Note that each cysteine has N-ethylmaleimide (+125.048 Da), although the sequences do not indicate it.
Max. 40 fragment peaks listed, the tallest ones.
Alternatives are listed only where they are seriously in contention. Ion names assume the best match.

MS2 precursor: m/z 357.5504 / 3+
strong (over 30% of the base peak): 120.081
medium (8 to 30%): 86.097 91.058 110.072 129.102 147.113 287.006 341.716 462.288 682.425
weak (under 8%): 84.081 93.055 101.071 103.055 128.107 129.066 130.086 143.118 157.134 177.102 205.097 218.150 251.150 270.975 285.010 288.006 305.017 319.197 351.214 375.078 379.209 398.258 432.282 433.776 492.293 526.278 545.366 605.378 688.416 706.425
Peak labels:
147.113 → y1
218.150 → y2
319.197 → y3
432.282 → y4
545.366 → y5
682.425 → y6
341.716 → y6^2
398.258 → y7^2
433.776 → y8^2
462.288 → y9^2
205.097 → b2
526.278 → b5
129.102 → y1-H2O
130.086 → y1-NH3
177.102 → a2
101.071 → internal GA-CO
129.066 → internal GA
251.150 → internal IH
379.209 → internal GAIH
84.081 → immonium K-NH3
86.097 → immonium L/I
110.072 → immonium H
120.081 → immonium F
Suggested sequence: FGAIHLLTAK
Probability correct: 0.99
Other possibilities: -
Chemical formula: C51H83N13O12
Calculated mass: 1069.6284 Da
Precursor error: +0.9 ppm
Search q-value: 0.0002
Protein match: U3 small nucleolar RNA-associated protein 18 homolog (wcd, Q9V7P1)
Taxon: Drosophila melanogaster
Residues whose order the peaks leave open: none

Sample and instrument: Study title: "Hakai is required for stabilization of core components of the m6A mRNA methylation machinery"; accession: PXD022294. This sample is of Drosophila melanogaster origin. Recorded for this sample: strain: S2R+; material: cells; silac mix: Hakai knockdown (heavy) vs lacZ control knockdown (light), forward. Digestion of the proteins employed trypsin. Mass spectrometer Q Exactive Plus, fragmentation HCD.